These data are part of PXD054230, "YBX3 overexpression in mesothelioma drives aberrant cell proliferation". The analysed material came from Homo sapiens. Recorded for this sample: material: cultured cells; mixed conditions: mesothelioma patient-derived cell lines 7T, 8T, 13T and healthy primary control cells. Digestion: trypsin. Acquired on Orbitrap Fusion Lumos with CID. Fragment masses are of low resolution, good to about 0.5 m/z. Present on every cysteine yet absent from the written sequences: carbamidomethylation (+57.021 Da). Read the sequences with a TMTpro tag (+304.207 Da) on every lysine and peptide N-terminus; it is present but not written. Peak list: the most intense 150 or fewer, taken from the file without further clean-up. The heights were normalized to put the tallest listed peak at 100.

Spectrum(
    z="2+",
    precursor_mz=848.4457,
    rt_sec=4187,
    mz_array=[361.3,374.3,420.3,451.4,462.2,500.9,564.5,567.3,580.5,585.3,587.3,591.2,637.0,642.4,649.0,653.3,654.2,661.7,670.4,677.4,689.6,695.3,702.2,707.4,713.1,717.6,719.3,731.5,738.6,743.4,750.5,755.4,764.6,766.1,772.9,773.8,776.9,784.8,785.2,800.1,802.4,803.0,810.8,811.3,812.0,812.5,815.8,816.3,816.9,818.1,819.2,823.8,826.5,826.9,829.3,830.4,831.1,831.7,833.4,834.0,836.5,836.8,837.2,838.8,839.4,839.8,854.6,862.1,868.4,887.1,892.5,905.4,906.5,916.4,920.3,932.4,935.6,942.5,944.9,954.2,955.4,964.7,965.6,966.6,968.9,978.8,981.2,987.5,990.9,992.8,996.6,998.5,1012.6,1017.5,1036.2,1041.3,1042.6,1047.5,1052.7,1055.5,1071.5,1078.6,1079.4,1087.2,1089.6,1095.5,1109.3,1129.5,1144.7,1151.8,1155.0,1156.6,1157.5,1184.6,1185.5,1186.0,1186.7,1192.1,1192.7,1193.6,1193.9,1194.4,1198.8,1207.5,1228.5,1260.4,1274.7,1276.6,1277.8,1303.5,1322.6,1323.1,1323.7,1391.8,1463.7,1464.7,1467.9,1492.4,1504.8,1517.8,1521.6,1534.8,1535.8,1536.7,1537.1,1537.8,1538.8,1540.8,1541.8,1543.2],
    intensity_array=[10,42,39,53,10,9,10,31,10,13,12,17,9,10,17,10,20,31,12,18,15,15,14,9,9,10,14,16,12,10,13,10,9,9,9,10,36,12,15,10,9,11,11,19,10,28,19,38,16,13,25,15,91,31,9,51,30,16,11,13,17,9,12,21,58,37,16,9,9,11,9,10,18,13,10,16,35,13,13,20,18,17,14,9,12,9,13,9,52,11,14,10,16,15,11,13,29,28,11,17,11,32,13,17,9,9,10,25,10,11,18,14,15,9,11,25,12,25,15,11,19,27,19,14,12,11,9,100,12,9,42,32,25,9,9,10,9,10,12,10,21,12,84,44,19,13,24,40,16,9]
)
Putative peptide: DFSPTIIEDQAR
Reliability: 99%
Mods: only the fixed ones
Calculated monoisotopic mass: 1694.8800 Da
Precursor mass error: -1.9 ppm
Taxon: Homo sapiens
Measured neutral mass: 1694.877 Da
Interpreted peaks: [(374.3, "y3"), (731.5, "y6"), (1042.6, "y9"), (1129.5, "y10"), (1276.6, "y11"), (420.3, "b1"), (567.3, "b2"), (1078.6, "b7"), (1322.6, "b9"), (1504.8, "b11-NH3"), (839.4, "precursor-H2O++"), (1277.8, "y11 isotope")]